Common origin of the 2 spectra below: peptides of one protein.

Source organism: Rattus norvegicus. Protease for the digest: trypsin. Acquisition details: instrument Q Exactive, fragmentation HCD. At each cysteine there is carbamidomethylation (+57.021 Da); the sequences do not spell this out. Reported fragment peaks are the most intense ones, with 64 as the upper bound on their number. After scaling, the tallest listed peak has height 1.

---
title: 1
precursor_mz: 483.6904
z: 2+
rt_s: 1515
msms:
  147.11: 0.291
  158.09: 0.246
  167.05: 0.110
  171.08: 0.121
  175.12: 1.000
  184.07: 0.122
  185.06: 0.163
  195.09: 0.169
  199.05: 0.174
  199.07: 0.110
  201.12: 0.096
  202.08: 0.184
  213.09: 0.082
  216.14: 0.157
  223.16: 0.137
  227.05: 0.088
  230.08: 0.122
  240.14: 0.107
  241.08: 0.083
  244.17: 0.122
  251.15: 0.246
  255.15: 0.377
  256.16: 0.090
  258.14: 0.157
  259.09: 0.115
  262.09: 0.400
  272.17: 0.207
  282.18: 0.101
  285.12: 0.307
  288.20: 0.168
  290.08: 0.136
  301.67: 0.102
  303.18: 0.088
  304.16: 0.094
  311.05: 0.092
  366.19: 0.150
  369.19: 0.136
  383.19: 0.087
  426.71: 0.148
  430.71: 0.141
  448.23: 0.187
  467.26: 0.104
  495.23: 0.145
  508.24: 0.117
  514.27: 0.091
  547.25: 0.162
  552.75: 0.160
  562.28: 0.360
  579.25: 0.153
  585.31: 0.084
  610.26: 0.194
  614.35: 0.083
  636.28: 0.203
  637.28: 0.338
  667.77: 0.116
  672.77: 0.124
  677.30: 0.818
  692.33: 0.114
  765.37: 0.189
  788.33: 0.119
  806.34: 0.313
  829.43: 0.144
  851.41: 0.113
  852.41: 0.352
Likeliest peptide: CEDNCIR
Estimated confidence: firm, 99%
Assigned peaks: {"y1": 175.12, "y5": 677.30, "a2": 262.09, "y4": 562.28, "y6": 806.34, "y1-NH3": 158.09, "y3": 448.23, "y2": 288.20, "b2": 290.08, "y6-H2O": 788.33}

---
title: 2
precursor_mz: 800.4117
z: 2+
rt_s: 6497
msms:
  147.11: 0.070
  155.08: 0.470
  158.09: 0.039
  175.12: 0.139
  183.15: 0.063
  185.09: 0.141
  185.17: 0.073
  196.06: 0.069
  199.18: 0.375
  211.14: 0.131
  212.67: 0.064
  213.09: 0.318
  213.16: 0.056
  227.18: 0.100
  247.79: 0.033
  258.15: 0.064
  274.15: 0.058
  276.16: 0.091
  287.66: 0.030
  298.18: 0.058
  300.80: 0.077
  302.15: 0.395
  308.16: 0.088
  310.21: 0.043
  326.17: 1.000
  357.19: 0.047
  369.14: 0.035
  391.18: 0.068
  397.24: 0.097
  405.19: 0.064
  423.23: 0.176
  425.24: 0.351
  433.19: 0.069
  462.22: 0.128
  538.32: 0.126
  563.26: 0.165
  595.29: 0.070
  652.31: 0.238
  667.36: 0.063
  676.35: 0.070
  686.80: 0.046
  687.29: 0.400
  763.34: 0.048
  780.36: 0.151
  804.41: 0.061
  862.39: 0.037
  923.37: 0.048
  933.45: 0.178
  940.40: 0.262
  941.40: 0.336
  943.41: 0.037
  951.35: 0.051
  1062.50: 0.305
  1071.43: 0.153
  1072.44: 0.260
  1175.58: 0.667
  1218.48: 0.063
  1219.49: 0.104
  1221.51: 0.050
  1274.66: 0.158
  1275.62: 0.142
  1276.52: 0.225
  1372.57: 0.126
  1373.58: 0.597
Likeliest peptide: DPLVLEEQLTADEK
Estimated confidence: firm, 99%
Assigned peaks: {"b3": 326.17, "y10": 1175.58, "b4": 425.24, "b2": 213.09, "y9": 1062.50, "y8": 933.45, "y5": 563.26, "y11": 1274.66, "a2": 185.09, "PL internal": 211.14, "y4": 462.22, "b5": 538.32, "a4": 397.24, "y2": 276.16, "b3-H2O": 308.16, "LV-CO internal": 185.17, "y6": 676.35, "y1": 147.11, "y3": 391.18, "y2-H2O": 258.15, "b6": 667.36, "PL-CO internal": 183.15, "y7": 804.41, "a3": 298.18, "LV internal": 213.16, "PLV internal": 310.21}
Apparently also in the isolation window: IIPGFMCQGGDFTR, 2+, precursor 799.87. Ions: y1 175.12, b2 227.18, y3 423.23, y5 595.29, y6 652.31, y7 780.36, y8 940.40, y12 1372.57

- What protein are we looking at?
  Glutaryl-CoA dehydrogenase, mitochondrial (Gcdh, A6IY64).

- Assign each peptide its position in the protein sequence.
  DPLVLEEQLTADEK (61-74), CEDNCIR (237-243).

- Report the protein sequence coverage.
  21 of 447 residues, which is 5%.